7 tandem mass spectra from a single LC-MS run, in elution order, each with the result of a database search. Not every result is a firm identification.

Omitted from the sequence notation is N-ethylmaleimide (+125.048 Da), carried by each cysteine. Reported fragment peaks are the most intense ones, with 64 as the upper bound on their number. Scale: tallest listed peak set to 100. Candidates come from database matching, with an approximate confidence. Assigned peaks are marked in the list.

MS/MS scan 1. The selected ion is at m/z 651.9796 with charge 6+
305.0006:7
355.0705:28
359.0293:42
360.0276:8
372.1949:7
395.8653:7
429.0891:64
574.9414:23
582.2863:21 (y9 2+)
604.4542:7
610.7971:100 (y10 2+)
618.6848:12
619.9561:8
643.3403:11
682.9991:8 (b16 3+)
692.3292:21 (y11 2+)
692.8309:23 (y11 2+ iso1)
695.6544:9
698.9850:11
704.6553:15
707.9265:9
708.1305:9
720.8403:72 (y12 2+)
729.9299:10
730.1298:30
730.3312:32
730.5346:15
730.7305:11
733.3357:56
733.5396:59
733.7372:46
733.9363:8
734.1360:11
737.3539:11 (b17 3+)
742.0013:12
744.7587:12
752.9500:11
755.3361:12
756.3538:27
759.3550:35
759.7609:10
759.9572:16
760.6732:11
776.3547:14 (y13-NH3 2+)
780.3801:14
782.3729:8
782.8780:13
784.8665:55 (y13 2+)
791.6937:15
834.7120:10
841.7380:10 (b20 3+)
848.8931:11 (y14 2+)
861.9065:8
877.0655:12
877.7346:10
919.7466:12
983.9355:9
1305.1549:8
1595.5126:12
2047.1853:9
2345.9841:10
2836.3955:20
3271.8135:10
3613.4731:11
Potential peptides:
1. LLQQQHQQQQQQQHHQYQQGYGGYNQQQNRR selected as M+1 (0.50)
Neutral mass: 3905.834 Da (M+1 peak)

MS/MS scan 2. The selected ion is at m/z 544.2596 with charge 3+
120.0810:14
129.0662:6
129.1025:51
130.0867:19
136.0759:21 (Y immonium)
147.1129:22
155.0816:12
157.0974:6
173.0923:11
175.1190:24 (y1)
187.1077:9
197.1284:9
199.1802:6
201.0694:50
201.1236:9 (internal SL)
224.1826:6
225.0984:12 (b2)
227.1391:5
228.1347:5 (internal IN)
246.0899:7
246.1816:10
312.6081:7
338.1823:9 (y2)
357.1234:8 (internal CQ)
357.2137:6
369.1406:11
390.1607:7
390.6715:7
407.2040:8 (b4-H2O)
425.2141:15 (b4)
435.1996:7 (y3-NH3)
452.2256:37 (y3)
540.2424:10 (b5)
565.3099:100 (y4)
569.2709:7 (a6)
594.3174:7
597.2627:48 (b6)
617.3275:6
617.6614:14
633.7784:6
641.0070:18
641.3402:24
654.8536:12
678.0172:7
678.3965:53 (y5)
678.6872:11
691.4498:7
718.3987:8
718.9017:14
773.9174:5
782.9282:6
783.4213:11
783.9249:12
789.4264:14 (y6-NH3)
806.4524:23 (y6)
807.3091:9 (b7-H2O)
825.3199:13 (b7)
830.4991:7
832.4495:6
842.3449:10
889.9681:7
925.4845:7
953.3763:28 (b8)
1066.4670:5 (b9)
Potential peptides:
1. HSSLN[Deamidated]GCQIINYR (0.99)
Monoisotopic mass: 1629.7569 Da; Bonds covered: 10 of 12; Species: Drosophila melanogaster; Neutral mass: 1629.757 Da

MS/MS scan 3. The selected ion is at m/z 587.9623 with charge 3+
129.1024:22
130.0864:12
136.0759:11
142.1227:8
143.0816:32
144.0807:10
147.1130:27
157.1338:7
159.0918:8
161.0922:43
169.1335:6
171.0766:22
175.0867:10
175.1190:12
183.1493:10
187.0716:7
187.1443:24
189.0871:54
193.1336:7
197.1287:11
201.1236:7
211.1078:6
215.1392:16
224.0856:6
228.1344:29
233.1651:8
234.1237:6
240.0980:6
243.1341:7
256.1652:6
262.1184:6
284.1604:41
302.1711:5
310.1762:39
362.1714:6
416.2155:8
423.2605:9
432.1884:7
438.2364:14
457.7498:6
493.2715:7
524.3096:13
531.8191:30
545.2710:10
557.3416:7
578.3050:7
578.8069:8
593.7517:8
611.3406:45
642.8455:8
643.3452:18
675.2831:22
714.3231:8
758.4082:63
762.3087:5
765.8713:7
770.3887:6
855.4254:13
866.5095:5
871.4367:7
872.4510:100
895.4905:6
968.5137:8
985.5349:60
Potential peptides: unknown
Neutral mass: 1760.865 Da

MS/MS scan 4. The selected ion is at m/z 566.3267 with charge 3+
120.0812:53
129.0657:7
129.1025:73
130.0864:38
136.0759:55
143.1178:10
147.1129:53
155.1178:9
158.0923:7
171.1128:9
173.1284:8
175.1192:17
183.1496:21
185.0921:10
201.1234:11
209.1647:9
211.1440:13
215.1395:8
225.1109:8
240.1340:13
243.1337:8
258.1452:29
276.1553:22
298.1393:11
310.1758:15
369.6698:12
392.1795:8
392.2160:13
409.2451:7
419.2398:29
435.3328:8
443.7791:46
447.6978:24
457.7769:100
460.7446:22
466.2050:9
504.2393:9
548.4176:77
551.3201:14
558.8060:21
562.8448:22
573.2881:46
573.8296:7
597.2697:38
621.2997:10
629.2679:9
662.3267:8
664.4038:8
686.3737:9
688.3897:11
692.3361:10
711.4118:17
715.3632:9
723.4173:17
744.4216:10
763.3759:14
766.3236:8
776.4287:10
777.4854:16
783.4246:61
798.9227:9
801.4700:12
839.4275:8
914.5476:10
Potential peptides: unknown
Neutral mass: 1695.958 Da

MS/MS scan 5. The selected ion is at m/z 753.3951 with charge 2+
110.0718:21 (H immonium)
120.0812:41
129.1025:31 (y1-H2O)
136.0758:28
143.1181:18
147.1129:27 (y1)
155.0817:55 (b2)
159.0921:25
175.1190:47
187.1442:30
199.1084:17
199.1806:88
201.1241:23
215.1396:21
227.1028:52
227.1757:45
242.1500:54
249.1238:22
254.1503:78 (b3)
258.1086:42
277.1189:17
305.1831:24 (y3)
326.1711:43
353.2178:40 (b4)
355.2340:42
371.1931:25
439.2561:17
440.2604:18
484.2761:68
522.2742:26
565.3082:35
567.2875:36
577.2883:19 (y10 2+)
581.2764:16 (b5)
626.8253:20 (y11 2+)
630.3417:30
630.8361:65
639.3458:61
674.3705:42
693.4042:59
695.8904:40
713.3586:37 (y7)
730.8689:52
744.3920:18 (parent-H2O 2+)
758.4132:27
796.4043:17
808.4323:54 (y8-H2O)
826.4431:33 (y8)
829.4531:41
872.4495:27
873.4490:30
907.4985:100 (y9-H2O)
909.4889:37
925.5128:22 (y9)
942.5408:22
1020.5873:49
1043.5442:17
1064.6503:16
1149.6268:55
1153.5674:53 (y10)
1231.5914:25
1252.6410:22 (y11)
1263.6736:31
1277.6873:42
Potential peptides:
1. [Delta:H(2)C(2)]-AGVVCVLGHVDTGK (0.85)
Monoisotopic mass: 1504.7708 Da; Bonds covered: 8 of 13; Neutral mass: 1504.776 Da

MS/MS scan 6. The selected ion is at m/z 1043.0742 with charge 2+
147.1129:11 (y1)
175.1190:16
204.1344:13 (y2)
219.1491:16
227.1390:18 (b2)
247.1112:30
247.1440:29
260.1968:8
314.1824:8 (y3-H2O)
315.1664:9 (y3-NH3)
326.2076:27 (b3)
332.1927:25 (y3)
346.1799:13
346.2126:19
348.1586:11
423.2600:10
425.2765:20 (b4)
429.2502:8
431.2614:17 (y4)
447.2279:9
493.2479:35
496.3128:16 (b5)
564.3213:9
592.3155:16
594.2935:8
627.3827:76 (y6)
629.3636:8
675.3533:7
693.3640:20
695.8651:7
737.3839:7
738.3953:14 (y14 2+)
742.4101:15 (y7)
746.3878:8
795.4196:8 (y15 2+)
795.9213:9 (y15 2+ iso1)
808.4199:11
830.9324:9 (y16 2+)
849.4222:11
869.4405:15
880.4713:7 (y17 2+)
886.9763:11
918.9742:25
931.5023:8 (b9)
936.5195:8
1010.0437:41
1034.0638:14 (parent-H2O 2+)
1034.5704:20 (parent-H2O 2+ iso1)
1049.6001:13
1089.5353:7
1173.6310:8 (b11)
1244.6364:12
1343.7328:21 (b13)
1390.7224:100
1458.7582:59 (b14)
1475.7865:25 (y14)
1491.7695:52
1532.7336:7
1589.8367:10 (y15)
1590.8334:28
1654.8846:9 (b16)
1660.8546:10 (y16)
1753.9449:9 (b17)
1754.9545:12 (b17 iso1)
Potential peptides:
1. [Acetyl]-LAVVANPSHLEAVDPVVQGK (0.65)
Neutral mass: 2084.134 Da

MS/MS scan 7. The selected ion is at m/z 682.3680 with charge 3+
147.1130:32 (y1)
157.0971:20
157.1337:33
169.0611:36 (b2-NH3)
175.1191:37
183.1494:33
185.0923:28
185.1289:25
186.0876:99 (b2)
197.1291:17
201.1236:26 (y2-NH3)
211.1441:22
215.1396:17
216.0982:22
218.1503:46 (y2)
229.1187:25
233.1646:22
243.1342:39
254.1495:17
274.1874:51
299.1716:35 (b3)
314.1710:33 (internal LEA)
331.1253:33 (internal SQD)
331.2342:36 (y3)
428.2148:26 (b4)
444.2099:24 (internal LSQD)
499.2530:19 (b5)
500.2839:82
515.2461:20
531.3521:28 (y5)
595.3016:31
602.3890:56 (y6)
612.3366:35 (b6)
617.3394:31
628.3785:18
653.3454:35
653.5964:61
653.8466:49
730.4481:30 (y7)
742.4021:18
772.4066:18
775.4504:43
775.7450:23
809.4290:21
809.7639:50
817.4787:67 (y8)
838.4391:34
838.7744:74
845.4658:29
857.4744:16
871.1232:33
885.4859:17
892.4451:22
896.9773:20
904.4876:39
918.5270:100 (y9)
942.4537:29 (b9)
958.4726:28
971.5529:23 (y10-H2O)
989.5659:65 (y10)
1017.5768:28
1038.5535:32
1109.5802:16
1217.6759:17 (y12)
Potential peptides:
1. GQLEALSQDLATSQASLLAK selected as M+1 (0.99)
Monoisotopic mass: 2043.0848 Da; Bonds covered: 16 of 19; Species: Drosophila melanogaster; Neutral mass: 2044.082 Da (M+1 peak)

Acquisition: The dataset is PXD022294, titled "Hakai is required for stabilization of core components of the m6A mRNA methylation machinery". The sample originates from Drosophila melanogaster. Conditions of this sample: strain: S2R+; material: cells; genotype: control knockdown (lacZ dsRNA). Proteolysis: trypsin. Acquisition details: instrument Q Exactive Plus, fragmentation HCD.